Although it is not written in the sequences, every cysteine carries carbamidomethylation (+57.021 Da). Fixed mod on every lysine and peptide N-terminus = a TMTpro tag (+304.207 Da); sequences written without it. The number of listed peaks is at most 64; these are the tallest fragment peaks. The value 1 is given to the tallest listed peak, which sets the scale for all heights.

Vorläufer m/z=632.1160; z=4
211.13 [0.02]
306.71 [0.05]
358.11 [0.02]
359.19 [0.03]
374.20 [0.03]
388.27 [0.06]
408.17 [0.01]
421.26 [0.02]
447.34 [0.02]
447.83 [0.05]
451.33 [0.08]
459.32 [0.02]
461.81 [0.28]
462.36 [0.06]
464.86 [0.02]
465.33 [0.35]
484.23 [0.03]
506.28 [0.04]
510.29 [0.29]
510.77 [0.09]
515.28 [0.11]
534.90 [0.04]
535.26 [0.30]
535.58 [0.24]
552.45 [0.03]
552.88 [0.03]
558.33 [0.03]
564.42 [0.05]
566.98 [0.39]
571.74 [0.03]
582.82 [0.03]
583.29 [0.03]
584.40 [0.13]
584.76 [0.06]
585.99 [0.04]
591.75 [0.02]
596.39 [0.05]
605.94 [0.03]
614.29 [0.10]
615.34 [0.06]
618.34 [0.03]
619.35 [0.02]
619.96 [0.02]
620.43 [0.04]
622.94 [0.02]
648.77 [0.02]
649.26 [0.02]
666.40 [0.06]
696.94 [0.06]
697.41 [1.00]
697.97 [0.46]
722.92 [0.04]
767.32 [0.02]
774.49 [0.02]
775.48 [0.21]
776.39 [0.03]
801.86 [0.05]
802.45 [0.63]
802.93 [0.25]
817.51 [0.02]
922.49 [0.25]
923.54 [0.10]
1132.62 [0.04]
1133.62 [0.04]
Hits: {"PLPYFPIPGPLTDHGPAK": 0.99}
PTMs: only the fixed ones; Chemical formula: C109[13C]14H187N23[15N]4O29; Calculated monoisotopic mass: 2524.4339 Da; Precursor error: +0.4 ppm; Neutral mass: 2524.435 Da
Ions assigned: a1 = 374.20 | y1 = 451.33 | b5²⁺ = 461.81 | b6²⁺ = 510.29 | b2 = 515.28 | y13³⁺ = 535.26 | b7²⁺ = 566.98 | a3 or y14³⁺ = 584.40 | y9²⁺ = 620.43 | y10²⁺ = 648.77 | y11²⁺ = 697.41 | b4 = 775.48 | b4+i = 776.39 | y13²⁺ = 802.45 | b5 = 922.49 | b5+i = 923.54 | b7 = 1132.62 | b7+i = 1133.62

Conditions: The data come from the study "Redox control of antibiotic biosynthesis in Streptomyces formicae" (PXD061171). The sample was sourced from Streptomyces formicae. Conditions of this sample: material: whole-cell biomass; medium: SFM agar; time: 5 days growth. Digestion enzyme: trypsin. Spectra were recorded on Orbitrap Eclipse using CID fragmentation. Fragment masses are of low resolution, good to about 0.5 m/z.